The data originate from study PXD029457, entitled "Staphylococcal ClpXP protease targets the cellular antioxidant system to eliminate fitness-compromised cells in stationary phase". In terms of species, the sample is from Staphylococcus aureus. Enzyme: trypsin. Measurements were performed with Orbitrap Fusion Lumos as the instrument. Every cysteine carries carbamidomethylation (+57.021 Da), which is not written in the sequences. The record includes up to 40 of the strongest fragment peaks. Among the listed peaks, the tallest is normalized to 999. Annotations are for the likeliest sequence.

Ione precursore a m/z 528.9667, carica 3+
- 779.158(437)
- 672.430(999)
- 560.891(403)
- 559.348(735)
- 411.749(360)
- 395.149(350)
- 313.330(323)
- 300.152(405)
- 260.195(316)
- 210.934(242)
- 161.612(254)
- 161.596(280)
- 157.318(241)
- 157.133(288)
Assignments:
m/z 260.195: y2
m/z 559.348: y5
m/z 672.430: y6
m/z 300.152: b3
m/z 157.133: a2
Leading candidate: IADQVSDAILDAILK, 0.90
Modified residues: none
Bonds covered: 4 of 14
Order taken from the database: I1-D3, Q4-I9, D11-I13, L14-K15